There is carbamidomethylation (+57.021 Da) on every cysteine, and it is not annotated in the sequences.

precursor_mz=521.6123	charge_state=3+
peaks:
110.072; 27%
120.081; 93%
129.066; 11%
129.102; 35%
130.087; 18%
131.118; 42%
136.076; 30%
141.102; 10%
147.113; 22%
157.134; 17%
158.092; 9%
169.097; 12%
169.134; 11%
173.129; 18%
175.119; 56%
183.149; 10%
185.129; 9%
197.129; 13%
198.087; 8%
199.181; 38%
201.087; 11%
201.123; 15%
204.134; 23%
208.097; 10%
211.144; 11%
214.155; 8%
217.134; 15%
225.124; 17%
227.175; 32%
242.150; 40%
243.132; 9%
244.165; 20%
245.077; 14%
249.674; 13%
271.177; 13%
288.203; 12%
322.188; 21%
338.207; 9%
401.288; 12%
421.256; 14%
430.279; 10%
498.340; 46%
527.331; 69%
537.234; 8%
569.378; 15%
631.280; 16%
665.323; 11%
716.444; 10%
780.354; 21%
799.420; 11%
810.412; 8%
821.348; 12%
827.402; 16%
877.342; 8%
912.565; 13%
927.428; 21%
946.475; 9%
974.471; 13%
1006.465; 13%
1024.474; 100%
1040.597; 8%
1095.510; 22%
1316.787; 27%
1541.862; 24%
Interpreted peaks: 147.113: y1; 204.134: y2; 537.234: y4; 665.323: y5; 780.354: y6; 927.428: y7; 1024.474: y8; 1095.510: y9; 242.150: b2; 129.102: y1-H2O; 130.087: y1-NH3; 1006.465: y8-H2O; 225.124: b2-NH3; 338.207: b3-NH3; 214.155: a2; 821.348: PFDKW(diox)D internal; 120.081: immonium F
Possible peptides: {"LQLLAPFDKW(diox)DGK": "90%"}
Modifications: dioxidation on W10; Error: +0.7 ppm; Intensity explained: 36%; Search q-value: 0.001; Protein match: Aconitate hydratase, mitochondrial (LOC118264042, A0A9R0CX38); Location: 571-583; Organism: Spodoptera frugiperda; Measured neutral mass: 1561.815 Da

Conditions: Species in the dataset: Spodoptera frugiperda and Trichoplusia ni. Experimental condition: strain: Sf21; material: cells; extract: tryptic peptides, high pH reversed-phase prefractionated; method: MaxQuant Andromeda peak list, HCD FTMS. Peptides were generated by digestion with trypsin. Peaks come from MaxQuant's processed lists, in which most multiply charged fragments are given as 1+.